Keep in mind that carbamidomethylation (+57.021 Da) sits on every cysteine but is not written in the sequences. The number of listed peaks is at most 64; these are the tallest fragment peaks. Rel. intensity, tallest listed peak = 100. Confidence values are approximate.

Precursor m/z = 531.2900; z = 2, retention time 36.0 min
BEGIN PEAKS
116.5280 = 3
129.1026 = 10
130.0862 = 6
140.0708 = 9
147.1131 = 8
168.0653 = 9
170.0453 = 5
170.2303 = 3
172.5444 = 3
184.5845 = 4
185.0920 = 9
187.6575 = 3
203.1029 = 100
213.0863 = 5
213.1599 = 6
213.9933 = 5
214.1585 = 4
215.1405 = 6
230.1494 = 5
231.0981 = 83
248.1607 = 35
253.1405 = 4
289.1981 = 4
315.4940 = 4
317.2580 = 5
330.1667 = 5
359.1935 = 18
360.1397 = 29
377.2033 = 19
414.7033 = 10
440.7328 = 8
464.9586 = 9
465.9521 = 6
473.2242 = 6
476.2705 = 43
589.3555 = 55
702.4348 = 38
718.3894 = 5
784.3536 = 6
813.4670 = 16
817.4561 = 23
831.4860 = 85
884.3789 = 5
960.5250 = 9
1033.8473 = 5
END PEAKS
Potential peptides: {"TEELIVQ(deam)TK": "very high"}
Modified residues: deamidation on Q7; Chemical formula: C46H80N10O18; Mass error: +0.2 ppm; Explained intensity: 79%; Bonds covered: 8 of 8; Measured neutral mass: 1060.565 Da; Order taken from the database: none
Annotated peaks: 129.1026 -> y1-H2O | 130.0862 -> y1-NH3 | 147.1131 -> y1 | 203.1029 -> a2 | 213.0863 -> b2-H2O | 213.1599 -> int(IV) | 230.1494 -> y2-H2O | 231.0981 -> b2 | 248.1607 -> y2 | 330.1667 -> int(VQ(deam)T) | 359.1935 -> y3-H2O | 360.1397 -> b3 | 377.2033 -> y3 | 473.2242 -> b4 | 476.2705 -> y4 | 589.3555 -> y5 | 702.4348 -> y6 | 813.4670 -> y7-H2O | 831.4860 -> y7 | 960.5250 -> y8

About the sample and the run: The sample under study is from Homo sapiens. Enzymatic digestion was performed using trypsin. Fragmentation type: HCD.